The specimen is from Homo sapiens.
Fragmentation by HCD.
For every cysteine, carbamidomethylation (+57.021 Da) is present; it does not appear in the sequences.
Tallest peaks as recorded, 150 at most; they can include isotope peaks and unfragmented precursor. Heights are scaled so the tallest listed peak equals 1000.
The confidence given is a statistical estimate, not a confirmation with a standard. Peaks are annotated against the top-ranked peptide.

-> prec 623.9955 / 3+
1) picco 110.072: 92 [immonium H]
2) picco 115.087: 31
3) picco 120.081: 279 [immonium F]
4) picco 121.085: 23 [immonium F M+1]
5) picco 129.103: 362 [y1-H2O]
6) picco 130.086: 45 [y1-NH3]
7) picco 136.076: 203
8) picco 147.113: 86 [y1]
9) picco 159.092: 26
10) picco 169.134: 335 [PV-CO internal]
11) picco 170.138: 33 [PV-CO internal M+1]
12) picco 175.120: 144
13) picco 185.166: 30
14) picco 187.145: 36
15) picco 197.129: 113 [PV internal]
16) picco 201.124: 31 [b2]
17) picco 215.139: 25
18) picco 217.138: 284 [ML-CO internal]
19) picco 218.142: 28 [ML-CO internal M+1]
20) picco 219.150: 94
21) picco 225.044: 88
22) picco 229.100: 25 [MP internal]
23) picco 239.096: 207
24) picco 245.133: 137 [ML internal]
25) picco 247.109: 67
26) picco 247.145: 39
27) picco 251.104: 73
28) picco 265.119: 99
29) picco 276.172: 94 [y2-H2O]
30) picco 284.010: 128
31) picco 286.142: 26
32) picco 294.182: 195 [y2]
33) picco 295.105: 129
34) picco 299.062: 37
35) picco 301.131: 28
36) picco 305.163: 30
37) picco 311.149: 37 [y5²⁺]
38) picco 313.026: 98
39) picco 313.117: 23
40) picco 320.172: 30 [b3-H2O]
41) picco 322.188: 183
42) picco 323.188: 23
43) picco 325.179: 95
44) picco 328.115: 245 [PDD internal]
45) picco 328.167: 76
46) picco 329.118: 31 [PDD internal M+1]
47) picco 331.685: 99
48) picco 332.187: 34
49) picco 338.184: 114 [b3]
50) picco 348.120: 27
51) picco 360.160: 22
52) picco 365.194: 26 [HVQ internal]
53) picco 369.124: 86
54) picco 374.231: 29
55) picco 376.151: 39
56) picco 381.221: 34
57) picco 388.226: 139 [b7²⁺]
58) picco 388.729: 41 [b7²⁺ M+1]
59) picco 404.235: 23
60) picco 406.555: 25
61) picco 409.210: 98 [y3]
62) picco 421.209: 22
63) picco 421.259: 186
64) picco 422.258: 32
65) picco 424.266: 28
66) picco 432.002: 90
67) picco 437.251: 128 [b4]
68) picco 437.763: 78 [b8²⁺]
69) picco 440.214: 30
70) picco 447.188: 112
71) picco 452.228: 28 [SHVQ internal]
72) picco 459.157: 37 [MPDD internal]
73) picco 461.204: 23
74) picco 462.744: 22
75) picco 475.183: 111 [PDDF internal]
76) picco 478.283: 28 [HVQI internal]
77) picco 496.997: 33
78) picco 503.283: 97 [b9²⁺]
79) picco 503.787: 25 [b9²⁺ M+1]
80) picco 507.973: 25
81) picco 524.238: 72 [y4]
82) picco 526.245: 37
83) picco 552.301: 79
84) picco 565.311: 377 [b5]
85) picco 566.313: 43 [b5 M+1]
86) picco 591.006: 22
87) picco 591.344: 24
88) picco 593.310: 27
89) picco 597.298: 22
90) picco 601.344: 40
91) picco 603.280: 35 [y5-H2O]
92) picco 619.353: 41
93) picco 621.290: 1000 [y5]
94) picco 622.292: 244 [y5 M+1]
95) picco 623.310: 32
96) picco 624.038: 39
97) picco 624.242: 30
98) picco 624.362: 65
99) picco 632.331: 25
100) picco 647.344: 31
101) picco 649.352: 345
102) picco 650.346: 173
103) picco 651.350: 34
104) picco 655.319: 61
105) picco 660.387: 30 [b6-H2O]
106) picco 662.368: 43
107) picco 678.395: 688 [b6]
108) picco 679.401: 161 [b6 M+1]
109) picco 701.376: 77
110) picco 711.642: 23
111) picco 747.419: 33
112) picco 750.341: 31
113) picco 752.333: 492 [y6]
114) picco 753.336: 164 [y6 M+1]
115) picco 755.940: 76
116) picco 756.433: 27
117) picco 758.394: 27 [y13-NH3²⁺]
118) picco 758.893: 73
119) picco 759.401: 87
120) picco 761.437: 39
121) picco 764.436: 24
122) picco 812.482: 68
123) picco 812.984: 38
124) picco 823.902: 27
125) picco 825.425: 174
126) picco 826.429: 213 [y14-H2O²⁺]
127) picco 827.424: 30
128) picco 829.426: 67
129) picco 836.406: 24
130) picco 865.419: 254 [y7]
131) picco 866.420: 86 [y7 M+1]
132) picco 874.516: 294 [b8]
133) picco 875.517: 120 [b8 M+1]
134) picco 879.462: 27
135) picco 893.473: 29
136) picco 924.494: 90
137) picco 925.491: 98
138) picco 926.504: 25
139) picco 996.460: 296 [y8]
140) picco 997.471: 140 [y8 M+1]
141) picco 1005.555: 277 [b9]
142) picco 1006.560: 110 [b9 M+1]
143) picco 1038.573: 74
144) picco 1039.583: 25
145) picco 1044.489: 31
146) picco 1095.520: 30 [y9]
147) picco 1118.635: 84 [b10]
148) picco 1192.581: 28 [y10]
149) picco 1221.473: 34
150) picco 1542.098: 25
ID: LSHVQIPVMLMPDDFK 0.99
PTMs: none | Molecular formula: C85H136N20O23S2 | Calculated monoisotopic mass: 1868.9529 Da | Protein: Phosphatidylinositol 5-phosphate 4-kinase type-2 alpha (PIP4K2A, P48426) | Location: 52-67 | Species: Homo sapiens | Residues whose order the peaks leave open: L1-S2